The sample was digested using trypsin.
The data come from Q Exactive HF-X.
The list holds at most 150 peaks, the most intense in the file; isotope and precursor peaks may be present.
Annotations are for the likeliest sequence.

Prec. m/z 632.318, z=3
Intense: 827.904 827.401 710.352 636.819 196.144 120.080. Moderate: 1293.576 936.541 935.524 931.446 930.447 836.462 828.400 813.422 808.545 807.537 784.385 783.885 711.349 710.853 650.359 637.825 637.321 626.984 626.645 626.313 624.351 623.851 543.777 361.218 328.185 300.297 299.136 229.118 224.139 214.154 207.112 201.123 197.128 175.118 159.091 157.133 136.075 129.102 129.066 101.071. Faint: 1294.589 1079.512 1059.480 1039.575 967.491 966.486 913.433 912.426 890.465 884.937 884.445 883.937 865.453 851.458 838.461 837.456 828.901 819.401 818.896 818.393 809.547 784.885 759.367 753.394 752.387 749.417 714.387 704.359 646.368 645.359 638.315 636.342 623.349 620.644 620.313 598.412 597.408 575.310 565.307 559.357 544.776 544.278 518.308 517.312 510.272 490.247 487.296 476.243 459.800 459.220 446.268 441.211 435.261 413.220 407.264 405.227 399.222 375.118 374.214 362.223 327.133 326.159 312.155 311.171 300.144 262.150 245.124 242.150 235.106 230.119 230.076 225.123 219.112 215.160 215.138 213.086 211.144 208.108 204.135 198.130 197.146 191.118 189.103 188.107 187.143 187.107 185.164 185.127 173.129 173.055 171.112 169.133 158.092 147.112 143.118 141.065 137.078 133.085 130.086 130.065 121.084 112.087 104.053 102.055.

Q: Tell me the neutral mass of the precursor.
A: A neutral mass of 1893.932 Da follows from (m/z − 1.00728) × 3.

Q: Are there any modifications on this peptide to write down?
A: Negative.

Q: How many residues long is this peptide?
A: Its length is 15 residues.

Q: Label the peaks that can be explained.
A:
  101.071 a1
  102.055 Imm-E
  112.087 Imm-R-17
  120.080 Imm-F
  121.084 Imm-F iso1
  158.092 y1-17
  159.091 Imm-W
  173.129 internal LS-28
  175.118 y1
  187.107 internal VS
  201.123 internal LS
  207.112 internal SF-28
  214.154 a2
  215.160 a2 iso1
  224.139 b2-18
  225.123 b2-17
  235.106 internal SF
  242.150 b2
  245.124 y2-17
  262.150 y2
  311.171 b3-18
  312.155 b3-17
  361.218 y3
  362.223 y3 iso1
  459.220 b4-17
  476.243 b4
  543.777 y9^2+
  544.278 y9^2+ iso1
  544.776 y9^2+ iso2
  575.310 y5
  626.313 precursor-18^3+
  626.645 precursor-18^3+ iso1
  626.984 precursor-18^3+ iso2
  636.819 y10^2+
  637.321 internal FFWR
  704.359 y6
  710.352 b11^2+
  710.853 b11^2+ iso1
  711.349 b11^2+ iso2
  783.885 y12^2+
  784.385 y12^2+ iso1
  784.885 y12^2+ iso2
  818.393 y13-18^2+
  818.896 y13-17^2+
  819.401 y13-17^2+ iso1
  827.401 y13^2+
  827.904 y13^2+ iso1
  828.400 y13^2+ iso2
  828.901 y13^2+ iso3
  883.937 y14^2+
  884.445 y14^2+ iso1
  930.447 y8
  931.446 y8 iso1

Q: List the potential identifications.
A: QLSFFWRPEEVDVSR (confidence 0.99)
Further peaks fit a co-eluting peptide: DLVVSLAYQVR, charge 2, m/z 631.86; its peaks: b2 229.118, b3 328.185, y4 565.307, y5 636.342, y7 836.462, y8 935.524